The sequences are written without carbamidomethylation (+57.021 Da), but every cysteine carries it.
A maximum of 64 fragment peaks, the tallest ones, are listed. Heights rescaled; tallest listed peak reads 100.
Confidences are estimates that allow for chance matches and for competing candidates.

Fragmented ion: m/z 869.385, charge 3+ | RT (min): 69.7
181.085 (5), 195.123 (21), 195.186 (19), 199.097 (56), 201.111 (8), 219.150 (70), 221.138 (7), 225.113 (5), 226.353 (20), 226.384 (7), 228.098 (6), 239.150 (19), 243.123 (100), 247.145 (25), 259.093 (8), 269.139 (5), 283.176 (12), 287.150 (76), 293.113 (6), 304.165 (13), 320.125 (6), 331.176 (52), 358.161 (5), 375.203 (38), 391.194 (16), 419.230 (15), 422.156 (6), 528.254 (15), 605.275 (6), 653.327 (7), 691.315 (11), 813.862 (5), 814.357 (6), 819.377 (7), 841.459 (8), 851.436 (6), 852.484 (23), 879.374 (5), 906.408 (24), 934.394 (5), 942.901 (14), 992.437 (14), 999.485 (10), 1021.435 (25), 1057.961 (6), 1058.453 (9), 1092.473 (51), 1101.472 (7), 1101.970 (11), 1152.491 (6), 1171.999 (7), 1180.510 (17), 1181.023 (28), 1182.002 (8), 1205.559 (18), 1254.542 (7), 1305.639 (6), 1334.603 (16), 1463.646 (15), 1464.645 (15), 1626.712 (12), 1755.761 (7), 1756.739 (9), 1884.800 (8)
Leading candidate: VFGTSMVEEYEEIADSQYHSER - 99%
Modified residues: none
Elemental formula: C112H164N28O42S
Calculated mass: 2605.1279 Da
Matched intensity: 43%
Source protein: SUN domain-containing ossification factor (SUCO, Q9UBS9)
Species: Homo sapiens
Order not shown by the fragments: V1-F2, S20-R22
Peak annotations:
- 391.19: y3 +SER
- 528.25: y4 +H
- 691.32: y5 +Y
- 819.38: y6 +Q
- 906.41: y7 +S
- 1021.44: y8 +D
- 1092.47: y9 +A
- 1205.56: y10 +I
- 1334.60: y11 +E
- 1463.65: y12 +E
- 1626.71: y13 +Y
- 813.86: y13++
- 1755.76: y14 +E
- 1884.80: y15 +E
- 942.90: y15++
- 992.44: y16++ +V
- 1057.96: y17++ +M
- 1101.47: y18++ +S
- 1180.51: y20++ +GT
- 247.15: b2 +VF
- 304.17: b3 +G
- 934.39: y15-NH3++
- 1172.00: y20-NH3++
- 605.28: b6-H2O
- 1254.54: b11-H2O
- 219.15: a2
- 358.16: internal VEE
- 422.16: internal EEY
- 814.36: y13++ isotope
- 1101.97: y18++ isotope
- 1464.65: y12 isotope

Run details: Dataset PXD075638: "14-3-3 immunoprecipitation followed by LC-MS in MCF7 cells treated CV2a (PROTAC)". organism=Homo sapiens. The sample: strain: MCF7; material: cells; extract: pan-14-3-3 immunoprecipitation. Enzyme used for proteolysis: trypsin. Precursors were fragmented using HCD; instrument: Orbitrap Exploris 480.